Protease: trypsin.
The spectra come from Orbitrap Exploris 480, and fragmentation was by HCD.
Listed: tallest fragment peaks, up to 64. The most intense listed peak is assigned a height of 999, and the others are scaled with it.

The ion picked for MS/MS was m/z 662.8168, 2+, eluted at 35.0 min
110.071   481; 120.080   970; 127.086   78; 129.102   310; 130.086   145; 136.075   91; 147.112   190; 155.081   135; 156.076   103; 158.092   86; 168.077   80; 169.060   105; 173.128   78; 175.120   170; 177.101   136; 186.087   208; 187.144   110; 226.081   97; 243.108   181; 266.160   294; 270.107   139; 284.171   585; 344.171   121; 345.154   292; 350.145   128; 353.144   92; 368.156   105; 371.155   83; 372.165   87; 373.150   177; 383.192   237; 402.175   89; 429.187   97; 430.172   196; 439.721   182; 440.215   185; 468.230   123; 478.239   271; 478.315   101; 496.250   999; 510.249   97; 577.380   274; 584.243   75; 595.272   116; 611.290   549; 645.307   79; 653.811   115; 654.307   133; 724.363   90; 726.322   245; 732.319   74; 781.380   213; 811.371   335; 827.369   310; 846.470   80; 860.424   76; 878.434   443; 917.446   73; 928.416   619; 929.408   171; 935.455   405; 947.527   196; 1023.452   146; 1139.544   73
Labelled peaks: 147.11 -> y(1) +K, 284.17 -> y(2) +H, 496.25 -> y(4) +PD, 724.36 -> y(6) +LD, 781.38 -> y(7) +G, 878.43 -> y(8) +P, 439.72 -> y(8)^2, 935.46 -> y(9) +G, 468.23 -> y(9)^2, 1139.54 -> y(11) +GF, 186.09 -> b(2) +QG, 243.11 -> b(3) +G, 129.10 -> y(1)-H2O, 130.09 -> y(1)-NH3, 266.16 -> y(2)-H2O, 478.24 -> y(4)-H2O, 860.42 -> y(8)-H2O, 917.45 -> y(9)-H2O, 168.08 -> b(2)-H2O, 169.06 -> b(2)-NH3, 226.08 -> b(3)-NH3, 372.17 -> b(4)-H2O, 373.15 -> b(4)-NH3, 429.19 -> b(5)-H2O, 430.17 -> b(5)-NH3, 584.24 -> b(7)-NH3, 811.37 -> b(9)-H2O, 1023.45 -> b(11)-H2O, 158.09 -> a(2), 653.81 -> precursor-H2O^2, 654.31 -> precursor-NH3^2, 127.09 -> int GP-CO, 155.08 -> int GP, 350.15 -> int PDH, 383.19 -> int PGLD, 595.27 -> int PGLDPD, 110.07 -> imm(H), 120.08 -> imm(F)
Best match: QGGFGPGLDPDHK
Conf.: 99%
Other contenders: none
Modifications: none
Formula: C58H85N17O19
Calculated monoisotopic mass: 1323.6208 Da
Precursor mass error: -1.3 ppm
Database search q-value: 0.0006
Cleavage: one end was not made by the enzyme
Order not fixed by the main ion series: Q1-G2, L8-D9, P10-D11